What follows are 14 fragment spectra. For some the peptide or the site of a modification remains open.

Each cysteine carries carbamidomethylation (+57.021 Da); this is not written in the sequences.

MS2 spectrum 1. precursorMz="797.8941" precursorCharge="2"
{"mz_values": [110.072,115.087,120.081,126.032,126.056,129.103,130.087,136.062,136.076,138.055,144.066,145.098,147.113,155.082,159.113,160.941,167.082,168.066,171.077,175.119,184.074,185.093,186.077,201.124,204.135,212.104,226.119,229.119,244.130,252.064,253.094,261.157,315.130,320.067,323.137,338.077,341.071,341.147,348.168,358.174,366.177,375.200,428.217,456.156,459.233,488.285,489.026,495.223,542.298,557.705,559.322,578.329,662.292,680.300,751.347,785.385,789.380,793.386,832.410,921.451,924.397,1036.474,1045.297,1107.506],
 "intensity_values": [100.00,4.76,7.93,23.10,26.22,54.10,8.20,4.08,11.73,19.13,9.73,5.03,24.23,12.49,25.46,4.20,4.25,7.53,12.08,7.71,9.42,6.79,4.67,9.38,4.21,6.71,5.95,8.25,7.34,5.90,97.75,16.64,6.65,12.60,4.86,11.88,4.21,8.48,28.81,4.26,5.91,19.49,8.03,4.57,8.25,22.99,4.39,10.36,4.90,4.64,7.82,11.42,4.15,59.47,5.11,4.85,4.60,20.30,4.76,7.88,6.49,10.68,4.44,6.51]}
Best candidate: HDIENAIQDALNNK (confident)
Modified residues: none
Cleavages seen: 11 of 13
Observed mass: 1593.774 Da
Peak assignments: immonium H at 110.07 | b2+ at 253.09 | b6+ at 680.30 | y1-H2O+ at 129.10 | b3-H2O+ at 348.17 | y1+ at 147.11 | y4+ at 488.29 | b7+ at 793.39 | y3+ at 375.20 | y2+ at 261.16 | b9+ at 1036.47 | b4+ at 495.22 | internal DI-CO at 201.12 | internal DI at 229.12 | y1-NH3+ at 130.09 | internal IENA at 428.22 | b8+ at 921.45 | y5+ at 559.32 | y2-NH3+ at 244.13 | internal ENA at 315.13 | b10+ at 1107.51 | b3+ at 366.18 | y5-NH3+ at 542.30 | y7-NH3+ at 785.39 | prec-NH3++ at 789.38 | y3-NH3+ at 358.17 | b6-H2O+ at 662.29

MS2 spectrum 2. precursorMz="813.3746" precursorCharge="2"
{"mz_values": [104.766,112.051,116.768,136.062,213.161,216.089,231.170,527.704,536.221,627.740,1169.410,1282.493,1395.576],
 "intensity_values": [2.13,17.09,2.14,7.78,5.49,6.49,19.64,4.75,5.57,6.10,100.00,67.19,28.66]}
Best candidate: ARTDS[Phospho]DVNDDIIVL (leaning); or ART[Phospho]DSDVNDDIIVL (doubtful)
The fragments leave the site open.
Observed mass: 1624.735 Da
Peak assignments (best match): b10+ at 1169.41 | b11+ at 1282.49 | b12+ at 1395.58 | y2+ at 231.17 | b10-H3PO4++ at 536.22 | y2-H2O+ at 213.16

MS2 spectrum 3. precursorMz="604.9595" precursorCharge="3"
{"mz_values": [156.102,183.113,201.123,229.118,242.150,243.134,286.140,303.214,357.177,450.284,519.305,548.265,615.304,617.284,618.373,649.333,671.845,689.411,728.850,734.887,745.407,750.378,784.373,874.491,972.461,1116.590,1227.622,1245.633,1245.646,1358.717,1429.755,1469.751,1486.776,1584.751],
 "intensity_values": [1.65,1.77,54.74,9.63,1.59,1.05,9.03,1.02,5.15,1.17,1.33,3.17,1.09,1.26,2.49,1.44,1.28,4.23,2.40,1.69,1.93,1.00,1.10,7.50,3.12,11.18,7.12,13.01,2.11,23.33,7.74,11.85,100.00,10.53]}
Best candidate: DIGAIENQGQAVS[Phospho]FRK (confident)
Modified residues: phosphorylation on S13
Cleavages seen: 7 of 15
Observed mass: 1811.857 Da
Peak assignments: y14-H3PO4+ at 1486.78 | a2+ at 201.12 | y12-H3PO4+ at 1358.72 | y11-H3PO4+ at 1245.63 | y10-H3PO4+ at 1116.59 | y14+ at 1584.75 | b2+ at 229.12 | b3+ at 286.14 | y13-H3PO4+ at 1429.76 | y8-H3PO4+ at 874.49 | b4+ at 357.18 | y6-H3PO4+ at 689.41 | y8+ at 972.46 | y5-H3PO4+ at 618.37 | y12++ at 728.85 | internal IGA at 242.15 | y4-H3PO4+ at 519.31 | y4+ at 617.28 | y3+ at 450.28 | y14-NH3++ at 784.37 | internal IE at 243.13 | y2+ at 303.21

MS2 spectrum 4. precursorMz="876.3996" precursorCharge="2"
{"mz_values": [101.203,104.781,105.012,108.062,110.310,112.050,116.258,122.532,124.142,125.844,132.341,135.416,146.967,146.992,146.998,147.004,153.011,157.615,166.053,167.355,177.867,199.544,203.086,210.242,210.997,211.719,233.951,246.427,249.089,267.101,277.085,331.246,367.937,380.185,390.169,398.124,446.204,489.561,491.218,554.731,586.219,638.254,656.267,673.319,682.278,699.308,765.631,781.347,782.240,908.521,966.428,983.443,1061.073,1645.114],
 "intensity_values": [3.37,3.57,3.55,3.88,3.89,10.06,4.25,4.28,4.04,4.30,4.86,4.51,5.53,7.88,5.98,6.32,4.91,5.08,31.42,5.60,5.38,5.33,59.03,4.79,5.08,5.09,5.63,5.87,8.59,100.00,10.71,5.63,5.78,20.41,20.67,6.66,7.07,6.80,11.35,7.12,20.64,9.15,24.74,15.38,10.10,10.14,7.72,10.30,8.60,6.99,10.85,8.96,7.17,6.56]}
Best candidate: NNQNDIVNAIM[Oxidation]ELTM[Oxidation] (confident)
Modified residues: oxidation on M11 and oxidation on M15
Cleavages seen: 7 of 14
Observed mass: 1750.785 Da
Peak assignments: y2+ at 267.10 | y1+ at 166.05 | y5+ at 656.27 | internal IM[Oxidation]E at 390.17 | b5+ at 586.22 | y3+ at 380.19 | y4-H2O+ at 491.22 | b9-NH3+ at 966.43 | internal M[Oxidation]E at 277.09 | b7-NH3+ at 781.35 | b6+ at 699.31 | b6-NH3+ at 682.28 | y5-H2O+ at 638.25 | b9+ at 983.44 | y2-H2O+ at 249.09 | internal NAIM[Oxidation] at 446.20

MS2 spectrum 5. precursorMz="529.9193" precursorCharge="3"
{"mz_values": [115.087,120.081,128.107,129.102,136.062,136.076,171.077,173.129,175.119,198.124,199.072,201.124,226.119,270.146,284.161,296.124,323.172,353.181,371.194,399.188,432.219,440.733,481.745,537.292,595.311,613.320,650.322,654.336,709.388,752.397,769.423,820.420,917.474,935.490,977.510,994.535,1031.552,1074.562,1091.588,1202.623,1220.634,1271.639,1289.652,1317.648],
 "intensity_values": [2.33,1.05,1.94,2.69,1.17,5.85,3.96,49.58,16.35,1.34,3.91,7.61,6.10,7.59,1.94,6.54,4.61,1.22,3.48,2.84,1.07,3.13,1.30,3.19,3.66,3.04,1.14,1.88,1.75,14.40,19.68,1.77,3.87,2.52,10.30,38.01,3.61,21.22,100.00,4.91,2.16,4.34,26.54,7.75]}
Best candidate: SLS[Phospho]EPPQPFGHRR (leaning); or S[Phospho]LSEPPQPFGHRR (doubtful)
The fragments leave the site open.
Observed mass: 1586.736 Da
Peak assignments (best match): y9+ at 1091.59 | a2+ at 173.13 | y8+ at 994.54 | y11-H3PO4+ at 1289.65 | y9-NH3+ at 1074.56 | y6+ at 769.42 | y1+ at 175.12 | y6-NH3+ at 752.40 | y8-NH3+ at 977.51 | b2+ at 201.12 | b3-H3PO4+ at 270.15 | internal PQ at 226.12 | y10-H2O+ at 1202.62 | internal PPQ at 323.17 | internal PFGHR at 595.31 | y7-NH3++ at 440.73 | b4-H3PO4+ at 399.19 | y10+ at 1220.63 | internal PQ-CO at 198.12 | immonium F at 120.08

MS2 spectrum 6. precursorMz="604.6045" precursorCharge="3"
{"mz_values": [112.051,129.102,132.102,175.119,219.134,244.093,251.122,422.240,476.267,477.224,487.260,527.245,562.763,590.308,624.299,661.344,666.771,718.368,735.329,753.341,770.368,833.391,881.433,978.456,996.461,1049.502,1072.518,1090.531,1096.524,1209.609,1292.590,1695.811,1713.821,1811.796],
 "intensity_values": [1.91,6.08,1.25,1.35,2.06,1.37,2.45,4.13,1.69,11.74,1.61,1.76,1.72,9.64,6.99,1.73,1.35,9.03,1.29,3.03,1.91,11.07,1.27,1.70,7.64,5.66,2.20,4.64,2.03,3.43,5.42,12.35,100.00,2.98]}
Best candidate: [Gln->pyro-Glu]-QLS[Phospho]KSDEKDGALGNMR (fairly confident)
Modified residues: cyclisation to pyroglutamate on the N-terminus and phosphorylation on S3
Cleavages seen: 8 of 15
Observed mass: 1810.792 Da
Peak assignments: y4+ at 477.22 | y8+ at 833.39 | y5+ at 590.31 | y7+ at 718.37 | b9-H3PO4+ at 996.46 | b6-H3PO4+ at 624.30 | y12+ at 1292.59 | y10+ at 1090.53 | b4-H3PO4+ at 422.24 | b7-H3PO4+ at 753.34 | prec+ at 1811.80 | y10-H2O+ at 1072.52 | b10-H3PO4++ at 527.25 | y6+ at 661.34 | b11-H3PO4++ at 562.76 | internal DGA at 244.09 | y1+ at 175.12 | b8-H3PO4+ at 881.43

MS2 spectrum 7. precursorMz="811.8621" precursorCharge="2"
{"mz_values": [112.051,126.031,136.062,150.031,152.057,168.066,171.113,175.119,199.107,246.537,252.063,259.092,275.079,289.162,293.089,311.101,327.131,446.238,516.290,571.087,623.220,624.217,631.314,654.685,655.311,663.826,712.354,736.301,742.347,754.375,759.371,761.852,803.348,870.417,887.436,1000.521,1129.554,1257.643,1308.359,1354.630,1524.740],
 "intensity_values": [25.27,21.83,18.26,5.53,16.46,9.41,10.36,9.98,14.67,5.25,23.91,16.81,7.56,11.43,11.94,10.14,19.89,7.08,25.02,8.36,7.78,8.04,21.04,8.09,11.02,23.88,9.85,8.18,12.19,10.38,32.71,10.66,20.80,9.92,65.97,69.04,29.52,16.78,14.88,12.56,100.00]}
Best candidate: TPS[Phospho]QELQQDNLNR (confident)
Modified residues: phosphorylation on S3
Cleavages seen: 10 of 12
Observed mass: 1621.710 Da
Peak assignments: y8+ at 1000.52 | y7+ at 887.44 | y6+ at 759.37 | y9+ at 1129.55 | y4+ at 516.29 | y11-H3PO4++ at 663.83 | y5+ at 631.31 | prec-NH3++ at 803.35 | y10+ at 1257.64 | b2+ at 199.11 | y6-NH3+ at 742.35 | y2+ at 289.16 | a2+ at 171.11 | y1+ at 175.12 | y7-NH3+ at 870.42 | y12-H3PO4++ at 712.35 | b6+ at 736.30

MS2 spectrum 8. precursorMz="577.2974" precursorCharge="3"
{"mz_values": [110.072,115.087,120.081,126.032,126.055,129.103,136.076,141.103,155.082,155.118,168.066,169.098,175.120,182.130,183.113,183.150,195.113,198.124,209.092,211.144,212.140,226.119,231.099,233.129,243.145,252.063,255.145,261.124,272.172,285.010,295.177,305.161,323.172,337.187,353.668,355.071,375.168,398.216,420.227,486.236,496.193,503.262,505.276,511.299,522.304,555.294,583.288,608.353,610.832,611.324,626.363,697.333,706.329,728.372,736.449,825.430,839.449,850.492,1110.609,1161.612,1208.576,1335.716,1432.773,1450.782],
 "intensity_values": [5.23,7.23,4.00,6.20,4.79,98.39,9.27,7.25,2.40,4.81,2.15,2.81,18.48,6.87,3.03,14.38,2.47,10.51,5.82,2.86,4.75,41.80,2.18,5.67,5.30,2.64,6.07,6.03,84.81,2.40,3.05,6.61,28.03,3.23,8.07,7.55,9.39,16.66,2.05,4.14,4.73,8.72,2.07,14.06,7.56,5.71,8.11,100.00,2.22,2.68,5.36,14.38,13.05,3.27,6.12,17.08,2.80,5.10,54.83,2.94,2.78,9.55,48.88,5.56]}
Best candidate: KAPPQPYNKPIGS[Phospho]PR (confident)
Modified residues: phosphorylation on S13
Cleavages seen: 5 of 14
Observed mass: 1728.870 Da
Peak assignments: y6-H3PO4+ at 608.35 | y2+ at 272.17 | y10-H3PO4+ at 1110.61 | y13-H3PO4+ at 1432.77 | internal PQ at 226.12 | internal PPQ at 323.17 | y1+ at 175.12 | y4-H3PO4+ at 398.22 | internal PI-CO at 183.15 | internal PPQPYN at 697.33 | y5-H3PO4+ at 511.30 | y6+ at 706.33 | internal PQ-CO at 198.12 | y12-H3PO4+ at 1335.72 | internal PYN at 375.17 | immonium Y at 136.08 | internal PYNK at 503.26 | internal PPQPY at 583.29 | y6++ at 353.67 | b5+ at 522.30 | internal AP-CO at 141.10 | b2-H2O+ at 182.13 | y7-H3PO4+ at 736.45 | y2-NH3+ at 255.15 | internal PY at 261.12 | internal PY-CO at 233.13 | internal NK at 243.15 | y8-H3PO4+ at 850.49 | y4+ at 496.19 | internal PQPY at 486.24 | internal PQPYNK at 728.37 | b2-NH3+ at 183.11 | internal PI at 211.14 | internal AP at 169.10 | y10+ at 1208.58 | internal PP at 195.11 | b5-NH3+ at 505.28 | internal PPQP at 420.23

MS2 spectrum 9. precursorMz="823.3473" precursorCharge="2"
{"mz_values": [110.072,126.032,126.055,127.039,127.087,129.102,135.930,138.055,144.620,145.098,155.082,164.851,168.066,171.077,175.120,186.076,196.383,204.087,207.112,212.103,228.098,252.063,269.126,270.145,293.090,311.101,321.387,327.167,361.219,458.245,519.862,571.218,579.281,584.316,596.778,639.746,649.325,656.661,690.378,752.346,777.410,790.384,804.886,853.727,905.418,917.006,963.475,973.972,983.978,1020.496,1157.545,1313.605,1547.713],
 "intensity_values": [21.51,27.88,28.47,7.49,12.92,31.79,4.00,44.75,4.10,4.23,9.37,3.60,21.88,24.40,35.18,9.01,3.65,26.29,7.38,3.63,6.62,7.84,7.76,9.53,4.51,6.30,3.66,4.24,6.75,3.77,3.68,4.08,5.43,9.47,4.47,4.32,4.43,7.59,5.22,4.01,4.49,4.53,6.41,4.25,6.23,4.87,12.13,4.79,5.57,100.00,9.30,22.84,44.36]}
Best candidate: S[Phospho]FSSHGGESSLEVSR (tentative); or SFSS[Phospho]HGGESSLEVSR (doubtful); or SFS[Phospho]SHGGESSLEVSR (doubtful)
The fragments leave the site open.
Observed mass: 1644.680 Da
Peak assignments (best match): y10+ at 1020.50 | y1+ at 175.12 | y13-H2O+ at 1313.61 | immonium H at 110.07 | y9+ at 963.48 | y11+ at 1157.55 | y3+ at 361.22 | y11++ at 579.28 | y6+ at 690.38 | y7+ at 777.41

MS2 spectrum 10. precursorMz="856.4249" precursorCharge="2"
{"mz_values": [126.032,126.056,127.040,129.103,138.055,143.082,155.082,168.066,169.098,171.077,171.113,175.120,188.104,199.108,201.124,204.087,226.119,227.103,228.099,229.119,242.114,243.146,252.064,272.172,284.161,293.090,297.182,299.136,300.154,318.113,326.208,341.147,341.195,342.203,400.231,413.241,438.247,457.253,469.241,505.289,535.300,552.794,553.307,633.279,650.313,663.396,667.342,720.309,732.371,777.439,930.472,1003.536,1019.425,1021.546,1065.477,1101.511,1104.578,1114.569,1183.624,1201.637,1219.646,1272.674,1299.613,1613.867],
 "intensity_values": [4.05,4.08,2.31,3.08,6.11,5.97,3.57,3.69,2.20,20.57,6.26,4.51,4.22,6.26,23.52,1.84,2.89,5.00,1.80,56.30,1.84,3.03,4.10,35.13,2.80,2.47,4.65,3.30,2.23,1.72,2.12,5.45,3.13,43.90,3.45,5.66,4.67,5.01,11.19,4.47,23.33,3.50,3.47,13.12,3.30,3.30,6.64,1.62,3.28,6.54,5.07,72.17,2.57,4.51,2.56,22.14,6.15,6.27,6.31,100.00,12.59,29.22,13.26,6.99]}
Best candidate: DLLAPTPENKPPS[Phospho]PR (confident)
Modified residues: phosphorylation on S13
Cleavages seen: 7 of 14
Observed mass: 1710.835 Da
Peak assignments: y11-H3PO4+ at 1201.64 | y9-H3PO4+ at 1003.54 | b2+ at 229.12 | b3+ at 342.20 | y2+ at 272.17 | y12-H3PO4+ at 1272.67 | a2+ at 201.12 | y5-H3PO4+ at 535.30 | y9+ at 1101.51 | y11+ at 1299.61 | y5+ at 633.28 | internal PENK at 469.24 | internal PTPENK at 667.34 | y7-H3PO4+ at 777.44 | internal PT-CO at 171.11 | internal PT at 199.11 | y10-H3PO4+ at 1104.58 | b4+ at 413.24 | internal PEN at 341.15 | internal PE at 227.10 | y4-H3PO4+ at 438.25 | y1+ at 175.12 | y10-H3PO4++ at 552.79 | y6-H3PO4+ at 663.40 | y11++ at 650.31 | y3-H3PO4+ at 341.20 | internal NK at 243.15 | internal AP at 169.10

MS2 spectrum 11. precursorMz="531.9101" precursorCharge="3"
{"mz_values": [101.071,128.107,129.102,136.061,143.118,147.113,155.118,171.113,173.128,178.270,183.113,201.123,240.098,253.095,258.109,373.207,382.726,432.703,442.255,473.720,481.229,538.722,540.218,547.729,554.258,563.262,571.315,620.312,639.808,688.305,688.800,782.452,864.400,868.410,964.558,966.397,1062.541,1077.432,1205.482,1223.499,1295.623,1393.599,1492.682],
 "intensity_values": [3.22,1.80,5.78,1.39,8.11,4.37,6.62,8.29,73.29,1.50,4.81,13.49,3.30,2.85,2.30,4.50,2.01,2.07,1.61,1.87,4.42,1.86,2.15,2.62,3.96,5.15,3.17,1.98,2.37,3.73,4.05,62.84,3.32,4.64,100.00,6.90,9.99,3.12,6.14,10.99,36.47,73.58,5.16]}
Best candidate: TVGIEQSTTHS[Phospho]PEK (leaning); or TVGIEQS[Phospho]TTHSPEK (doubtful); or TVGIEQST[Phospho]THSPEK (doubtful); or TVGIEQSTT[Phospho]HSPEK (doubtful)
The fragments leave the site open.
Observed mass: 1592.708 Da
Peak assignments (best match): y12+ at 1393.60 | a2+ at 173.13 | y12-H3PO4+ at 1295.62 | b2+ at 201.12 | y10+ at 1223.50 | internal GI at 171.11 | internal GI-CO at 143.12 | y8+ at 966.40 | y10-H2O+ at 1205.48 | y1-H2O+ at 129.10 | y13+ at 1492.68 | y10-H3PO4++ at 563.26 | b2-H2O+ at 183.11 | y8-H3PO4+ at 868.41 | y3+ at 373.21 | y1+ at 147.11 | y12-H2O++ M+1 at 688.80 | y12-H2O++ at 688.31 | internal EQ-H2O at 240.10 | immonium Q at 101.07 | y9-NH3+ at 1077.43 | y9++ at 547.73 | internal EQ at 258.11 | y9-H2O++ at 538.72

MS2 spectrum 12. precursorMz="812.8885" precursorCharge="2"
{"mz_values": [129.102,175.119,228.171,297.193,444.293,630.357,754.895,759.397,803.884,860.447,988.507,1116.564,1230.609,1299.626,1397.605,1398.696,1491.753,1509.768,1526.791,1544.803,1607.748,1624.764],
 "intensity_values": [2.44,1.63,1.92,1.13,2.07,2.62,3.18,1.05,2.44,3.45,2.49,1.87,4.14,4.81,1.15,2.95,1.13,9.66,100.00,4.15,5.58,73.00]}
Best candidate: KVS[Phospho]NQQTEGEGVLR (fairly confident)
Modified residues: phosphorylation on S3
Cleavages seen: 9 of 13
Observed mass: 1623.762 Da
Peak assignments: prec+ at 1624.76 | y12-H3PO4+ at 1299.63 | y11+ at 1230.61 | y8+ at 860.45 | y13-H3PO4+ at 1398.70 | y6+ at 630.36 | y9+ at 988.51 | prec-H2O++ at 803.88 | y4+ at 444.29 | b2+ at 228.17 | y10+ at 1116.56 | y1+ at 175.12 | y12+ at 1397.61 | b3-H3PO4+ at 297.19 | y7+ at 759.40

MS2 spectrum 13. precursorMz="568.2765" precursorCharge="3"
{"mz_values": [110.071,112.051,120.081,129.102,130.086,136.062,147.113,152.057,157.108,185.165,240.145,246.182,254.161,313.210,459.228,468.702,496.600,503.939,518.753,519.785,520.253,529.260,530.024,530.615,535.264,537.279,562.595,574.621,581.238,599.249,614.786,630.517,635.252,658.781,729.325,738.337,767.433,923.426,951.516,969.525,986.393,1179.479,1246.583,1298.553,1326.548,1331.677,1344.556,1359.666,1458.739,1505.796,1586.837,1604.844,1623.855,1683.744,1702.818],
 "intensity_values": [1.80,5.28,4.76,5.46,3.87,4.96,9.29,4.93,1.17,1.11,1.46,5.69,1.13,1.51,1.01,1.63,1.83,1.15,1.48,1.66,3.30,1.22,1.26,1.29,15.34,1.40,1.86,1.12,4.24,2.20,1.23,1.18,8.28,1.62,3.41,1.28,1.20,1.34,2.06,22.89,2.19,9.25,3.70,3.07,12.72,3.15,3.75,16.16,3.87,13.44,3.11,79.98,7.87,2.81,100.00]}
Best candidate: RRPS[Phospho]TEESSSFLVK (fairly confident); or RRPST[Phospho]EESSSFLVK (doubtful)
The fragments leave the site open.
Modified residues: phosphorylation on S4
Cleavages seen: 6 of 13
Observed mass: 1701.808 Da
Peak assignments (best match): prec+ at 1702.82 | b12-H3PO4+ at 1359.67 | b11-H2O+ at 1326.55 | y1+ at 147.11 | b10-H2O+ at 1179.48 | y2+ at 246.18 | y1-H2O+ at 129.10 | immonium F at 120.08 | b13-H3PO4+ at 1458.74 | y1-NH3+ at 130.09 | b11+ at 1344.56 | b11-H3PO4+ at 1246.58 | b12++ at 729.33 | b10++ at 599.25 | b7++ at 468.70 | b2+ at 313.21 | b4-H3PO4++ at 240.15 | y7+ at 767.43 | b2++ at 157.11

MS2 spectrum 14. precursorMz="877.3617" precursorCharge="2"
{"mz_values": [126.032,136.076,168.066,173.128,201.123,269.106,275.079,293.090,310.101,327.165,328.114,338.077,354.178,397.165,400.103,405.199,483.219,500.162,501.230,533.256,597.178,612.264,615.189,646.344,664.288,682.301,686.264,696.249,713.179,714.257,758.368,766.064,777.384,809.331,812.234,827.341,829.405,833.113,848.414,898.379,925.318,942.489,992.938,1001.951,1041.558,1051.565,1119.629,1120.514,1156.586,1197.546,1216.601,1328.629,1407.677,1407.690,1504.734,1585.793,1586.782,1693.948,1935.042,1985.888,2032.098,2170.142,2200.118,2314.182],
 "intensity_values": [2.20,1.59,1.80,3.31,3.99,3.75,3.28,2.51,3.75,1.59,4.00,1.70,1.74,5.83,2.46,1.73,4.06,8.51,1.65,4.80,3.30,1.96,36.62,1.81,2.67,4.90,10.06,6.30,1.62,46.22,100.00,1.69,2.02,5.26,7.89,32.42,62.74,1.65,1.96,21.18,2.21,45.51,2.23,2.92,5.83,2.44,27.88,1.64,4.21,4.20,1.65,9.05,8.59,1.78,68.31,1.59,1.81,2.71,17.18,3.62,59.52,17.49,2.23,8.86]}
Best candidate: [Acetyl]-S[Phospho]SEGDDVLAPQQEEK (leaning); or [Acetyl]-SS[Phospho]EGDDVLAPQQEEK (doubtful)
The fragments leave the site open.
Observed mass: 1752.709 Da
Peak assignments (best match): y6+ at 758.37 | y7+ at 829.41 | b7-H3PO4+ at 714.26 | y8+ at 942.49 | b6-H3PO4+ at 615.19 | b8-H3PO4+ at 827.34 | b9-H3PO4+ at 898.38 | y12+ at 1328.63 | b5-H3PO4+ at 500.16 | b7+ at 812.23 | y9+ at 1041.56 | y4+ at 533.26 | y10+ at 1156.59 | internal PQQE at 483.22 | b3-H3PO4+ at 328.11 | b8+ at 925.32 | internal PQQEE at 612.26 | internal PQQ at 354.18 | y3+ at 405.20

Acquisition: Sample organism: Exaiptasia diaphana. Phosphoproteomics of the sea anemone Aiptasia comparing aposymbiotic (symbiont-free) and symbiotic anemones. Proteins were digested with trypsin. The peak lists were processed by MaxQuant, which moves fragments of known charge to their 1+ m/z.